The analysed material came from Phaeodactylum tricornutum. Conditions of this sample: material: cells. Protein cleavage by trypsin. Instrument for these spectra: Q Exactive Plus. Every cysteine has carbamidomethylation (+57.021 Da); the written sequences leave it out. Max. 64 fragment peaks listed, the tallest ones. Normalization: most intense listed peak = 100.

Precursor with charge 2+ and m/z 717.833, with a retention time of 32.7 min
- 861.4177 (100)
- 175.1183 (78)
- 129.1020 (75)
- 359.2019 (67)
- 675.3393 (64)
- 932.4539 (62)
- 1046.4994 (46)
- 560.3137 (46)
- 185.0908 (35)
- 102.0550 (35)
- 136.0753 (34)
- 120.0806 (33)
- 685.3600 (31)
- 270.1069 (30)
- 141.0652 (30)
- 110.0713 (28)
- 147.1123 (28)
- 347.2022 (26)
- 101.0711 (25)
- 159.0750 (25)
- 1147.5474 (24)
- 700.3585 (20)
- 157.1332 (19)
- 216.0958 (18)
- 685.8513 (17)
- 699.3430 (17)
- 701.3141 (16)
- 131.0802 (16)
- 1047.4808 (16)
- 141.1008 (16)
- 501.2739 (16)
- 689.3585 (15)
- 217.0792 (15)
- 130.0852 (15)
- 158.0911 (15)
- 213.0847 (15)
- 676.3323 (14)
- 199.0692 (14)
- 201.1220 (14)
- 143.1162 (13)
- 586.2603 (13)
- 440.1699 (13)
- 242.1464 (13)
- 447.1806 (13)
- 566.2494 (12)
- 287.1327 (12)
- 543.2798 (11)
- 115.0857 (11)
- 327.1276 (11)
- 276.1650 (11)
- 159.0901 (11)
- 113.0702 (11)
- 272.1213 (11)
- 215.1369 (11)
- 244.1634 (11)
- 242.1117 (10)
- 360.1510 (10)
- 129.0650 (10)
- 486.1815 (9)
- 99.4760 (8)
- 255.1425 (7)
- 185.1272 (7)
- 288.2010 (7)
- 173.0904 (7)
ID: ASETNAWDNVATR (0.99)
Modifications: none; Molecular formula: C59H91N19O23; From protein: VOC domain-containing protein (PHATRDRAFT_45439, B7FXP4); Location: 264-276; Precursor neutral mass: 1433.651 Da
Marked peaks:
* 175.1183 = y1
* 276.1650 = y2
* 347.2022 = y3
* 560.3137 = y5
* 675.3393 = y6
* 861.4177 = y7
* 932.4539 = y8
* 1046.4994 = y9
* 1147.5474 = y10
* 159.0750 = b2
* 158.0911 = y1-NH3
* 141.0652 = b2-H2O
* 270.1069 = b3-H2O
* 486.1815 = b5-NH3
* 131.0802 = a2
* 173.0904 = int(AT)
* 199.0692 = int(SE-H2O)
* 216.0958 = int(TN)
* 217.0792 = int(SE)
* 287.1327 = int(TNA)
* 102.0550 = Imm-E
* 159.0901 = Imm-W